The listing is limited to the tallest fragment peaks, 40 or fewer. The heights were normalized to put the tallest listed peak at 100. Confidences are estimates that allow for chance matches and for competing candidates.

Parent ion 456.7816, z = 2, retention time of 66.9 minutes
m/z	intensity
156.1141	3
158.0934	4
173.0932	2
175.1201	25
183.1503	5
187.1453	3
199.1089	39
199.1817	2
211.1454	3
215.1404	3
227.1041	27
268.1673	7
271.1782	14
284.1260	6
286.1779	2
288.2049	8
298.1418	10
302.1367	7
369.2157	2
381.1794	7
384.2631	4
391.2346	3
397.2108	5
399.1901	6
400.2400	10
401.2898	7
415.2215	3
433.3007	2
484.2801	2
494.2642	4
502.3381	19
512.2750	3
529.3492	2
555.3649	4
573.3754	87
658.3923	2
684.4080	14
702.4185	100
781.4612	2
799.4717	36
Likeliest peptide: IPEATIIR
Chance of being right: 0.99
Also possible: nothing close
Molecular formula: C41H73N11O12
Calculated mass: 911.5440 Da
Precursor mass error: +5.1 ppm
Intensity explained: 95%
Backbone bonds with an ion: 7 of 7
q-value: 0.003
Protein's organism: Desulfitobacterium hafniense
Order taken from the database: none
Annotation: 158.09: y1-NH3+, 173.09: int(AT), 175.12: y1+, 183.15: a2+, 187.15: int(TI-CO), 199.11: int(PE-CO), 211.15: b2+, 215.14: int(TI), 227.10: int(PE), 268.17: int(ATI-H2O), 271.18: y2-NH3+, 284.13: int(EAT-H2O), 286.18: int(ATI), 288.20: y2+, 298.14: int(PEA), 302.14: int(EAT), 384.26: y3-NH3+, 391.23: y7-H2O++, 399.19: int(PEAT), 400.24: y7++, 401.29: y3+, 415.22: int(EATI), 484.28: a5+, 494.26: b5-H2O+, 502.34: y4+, 512.28: b5+, 555.36: y5-H2O+, 573.38: y5+, 684.41: y6-H2O+, 702.42: y6+, 781.46: y7-H2O+, 799.47: y7+

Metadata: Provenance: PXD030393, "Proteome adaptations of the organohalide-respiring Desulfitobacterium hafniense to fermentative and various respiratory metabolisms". In terms of species, the sample is from Desulfitobacterium hafniense DCB-2. Desulfitobacterium hafniense strain DCB-2 was grown in six conditions (pyruvate fermentation and five respiratory combinations of electron donors: pyruvate, lactate, H2; and acceptors: fumarate, the organohalide 3-chloro-4-hydroxyphenylacetate) to identify proteins linked to each energy metabolism. Triplicate cultures (18 samples) were split over two TMT10plex sets with a pooled bridge channel, each set fractionated into 12 OFF-Gel fractions. Experimental condition: strain: DCB-2; material: cells; extract: OFF-Gel peptide fraction; fraction: 06. Peptides were produced with trypsin as the protease. Peptides were fragmented with HCD and the spectra were recorded on Orbitrap Fusion Lumos.